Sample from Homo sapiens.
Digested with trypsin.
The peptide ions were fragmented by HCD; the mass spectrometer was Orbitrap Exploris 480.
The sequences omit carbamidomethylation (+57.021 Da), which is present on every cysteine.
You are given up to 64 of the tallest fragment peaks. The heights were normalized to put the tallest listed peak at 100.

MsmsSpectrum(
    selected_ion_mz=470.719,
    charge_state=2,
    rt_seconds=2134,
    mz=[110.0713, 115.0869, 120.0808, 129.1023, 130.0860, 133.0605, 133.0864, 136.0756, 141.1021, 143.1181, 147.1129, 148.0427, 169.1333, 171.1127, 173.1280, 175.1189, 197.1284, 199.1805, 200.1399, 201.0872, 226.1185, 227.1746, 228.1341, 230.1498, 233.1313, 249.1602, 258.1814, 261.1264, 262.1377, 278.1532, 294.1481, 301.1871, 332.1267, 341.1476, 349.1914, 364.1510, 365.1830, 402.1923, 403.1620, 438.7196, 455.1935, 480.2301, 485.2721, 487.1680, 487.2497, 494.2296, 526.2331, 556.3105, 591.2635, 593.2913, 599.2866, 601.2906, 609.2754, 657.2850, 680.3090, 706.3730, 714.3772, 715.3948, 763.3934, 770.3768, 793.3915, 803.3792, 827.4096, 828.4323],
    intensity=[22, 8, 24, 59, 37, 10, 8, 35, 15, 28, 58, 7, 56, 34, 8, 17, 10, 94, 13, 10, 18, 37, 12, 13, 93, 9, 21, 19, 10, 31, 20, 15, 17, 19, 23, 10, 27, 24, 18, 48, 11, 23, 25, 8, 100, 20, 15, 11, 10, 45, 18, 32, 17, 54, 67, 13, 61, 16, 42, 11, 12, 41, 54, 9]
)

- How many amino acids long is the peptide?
  8 amino acid residues.

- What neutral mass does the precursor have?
  Subtract 1.00728 from the m/z and multiply the result by 2: 939.423 Da.

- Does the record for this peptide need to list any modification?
  Yes, this peptide carries oxidation on M1.

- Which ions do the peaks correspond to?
  129.1023 -> y1-H2O, 130.0860 -> y1-NH3, 147.1129 -> y1, 197.1284 -> b2-CH4SO, 233.1313 -> a2, 261.1264 -> b2, 278.1532 -> y2, 332.1267 -> int AEM, 349.1914 -> y3, 403.1620 -> int AEMA, 438.7196 -> parent-CH4SO^2+, 480.2301 -> y4, 591.2635 -> y5-H2O, 599.2866 -> b6-CH4SO, 609.2754 -> y5, 680.3090 -> y6, 793.3915 -> y7

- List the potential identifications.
  M(ox)LAEMAMK (confidence 0.99)

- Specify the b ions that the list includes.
  b2.